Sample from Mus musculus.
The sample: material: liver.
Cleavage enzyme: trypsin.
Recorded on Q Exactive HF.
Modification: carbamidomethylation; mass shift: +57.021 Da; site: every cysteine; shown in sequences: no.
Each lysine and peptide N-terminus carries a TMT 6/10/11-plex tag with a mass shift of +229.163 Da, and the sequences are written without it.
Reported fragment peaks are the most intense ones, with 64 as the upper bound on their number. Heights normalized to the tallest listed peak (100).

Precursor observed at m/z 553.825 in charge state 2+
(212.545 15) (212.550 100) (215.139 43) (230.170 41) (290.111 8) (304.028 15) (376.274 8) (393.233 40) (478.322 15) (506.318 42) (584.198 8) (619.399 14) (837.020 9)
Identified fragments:
- 215.139: y2 +PV
- 393.233: b1 +Y
- 506.318: b2 +I
- 619.399: b3 +I
- 478.322: a2
- 230.170: intact tag
Match: YIIWSPV - 95%
Mods: only the fixed ones | Elemental formula: C53[13C]4H84N9[15N]O12 | Monoisotopic mass: 1105.6375 Da | Intensity explained: 55% | Backbone bonds with an ion: 4 of 6 | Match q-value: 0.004 | From protein: Glutathione peroxidase 1 (Gpx1, P11352) | Location: 147-153 | Taxon: Mus musculus | Observed mass: 1105.635 Da | Peptide ends: one end was not made by the enzyme | Order not shown by the fragments: W4-S5, P6-V7